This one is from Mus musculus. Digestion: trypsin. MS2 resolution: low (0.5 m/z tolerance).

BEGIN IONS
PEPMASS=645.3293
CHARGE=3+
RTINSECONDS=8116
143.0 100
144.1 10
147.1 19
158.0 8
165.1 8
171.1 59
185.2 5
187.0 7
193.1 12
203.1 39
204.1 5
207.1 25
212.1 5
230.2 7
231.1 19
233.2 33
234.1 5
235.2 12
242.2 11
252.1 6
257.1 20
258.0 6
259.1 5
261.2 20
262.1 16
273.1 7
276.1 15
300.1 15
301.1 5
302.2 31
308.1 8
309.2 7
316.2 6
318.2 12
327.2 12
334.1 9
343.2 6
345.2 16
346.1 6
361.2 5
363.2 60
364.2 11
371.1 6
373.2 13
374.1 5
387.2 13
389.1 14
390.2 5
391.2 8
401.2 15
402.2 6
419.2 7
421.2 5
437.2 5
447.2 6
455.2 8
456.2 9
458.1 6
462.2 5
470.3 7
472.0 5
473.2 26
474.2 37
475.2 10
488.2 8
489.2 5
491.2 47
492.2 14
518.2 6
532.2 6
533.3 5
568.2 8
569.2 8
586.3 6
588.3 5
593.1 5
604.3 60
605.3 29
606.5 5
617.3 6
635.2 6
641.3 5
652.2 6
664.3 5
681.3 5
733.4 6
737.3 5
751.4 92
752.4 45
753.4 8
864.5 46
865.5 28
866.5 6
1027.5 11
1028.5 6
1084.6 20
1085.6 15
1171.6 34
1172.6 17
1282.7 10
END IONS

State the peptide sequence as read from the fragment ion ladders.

From precursor m/z 645.3293 and charge 3+, the neutral mass comes to 1932.966 Da.

Starting from water plus a proton (19.018), the y series reads from the C-terminus:
y1 147.1: +128.1 = K/Q
y2 262.1: +115.0 = D
y3 363.2: +101.1 = T
y4 491.2: +128.0 = K/Q
y5 604.3: +113.1 = L/I
y6 751.4: +147.1 = F
y7 864.5: +113.1 = L/I
y8 1027.5: +163.0 = Y
y9 1084.6: +57.1 = G
y10 1171.6: +87.0 = S
From the final y ion to the full peptide (MH+): 762.4 = unidentified residues

The b ladder begins at 1.007 (a proton) and is read from the N-terminus:
b2 171.1: +170.1 = a gap (could be A + V, or G + L/I, in either order)
b3 302.2: +131.1 = M
b4 401.2: +99.0 = V
b5 488.2: +87.0 = S
b6 635.2: +147.0 = F

From b 635.2, y 1171.6 and the neutral mass: 128.2 = K/Q

Combined: {170.1}MVSF(K/Q)SGYLFL(K/Q)TD(K/Q). These steps give only the mass of each gap. Mass does not tell L from I, so L stands for either.

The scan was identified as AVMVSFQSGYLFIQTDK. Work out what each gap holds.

AV accounts for the 170.1 gap (calc. 170.106).
Peptide mass: 1932.966 Da (calculated).

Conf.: 99%
Peak identities:
m/z 147.1: y1 +K
m/z 262.1: y2 +D
m/z 363.2: y3 +T
m/z 491.2: y4 +Q
m/z 604.3: y5 +I
m/z 751.4: y6 +F
m/z 864.5: y7 +L
m/z 1027.5: y8 +Y
m/z 1084.6: y9 +G
m/z 1171.6: y10 +S
m/z 171.1: b2 +AV
m/z 302.2: b3 +M
m/z 401.2: b4 +V
m/z 488.2: b5 +S
m/z 635.2: b6 +F
m/z 318.2: b6++
m/z 345.2: y3-H2O
m/z 473.2: y4-H2O
m/z 474.2: y4-NH3
m/z 733.4: y6-H2O
m/z 1282.7: y11-NH3
m/z 470.3: b5-H2O
m/z 617.3: b6-H2O
m/z 143.0: a2
m/z 364.2: y3 isotope
m/z 402.2: b4 isotope
m/z 475.2: y4-NH3 isotope
m/z 492.2: y4 isotope
m/z 605.3: y5 isotope
m/z 752.4: y6 isotope
m/z 865.5: y7 isotope
m/z 1028.5: y8 isotope
m/z 1085.6: y9 isotope
m/z 1172.6: y10 isotope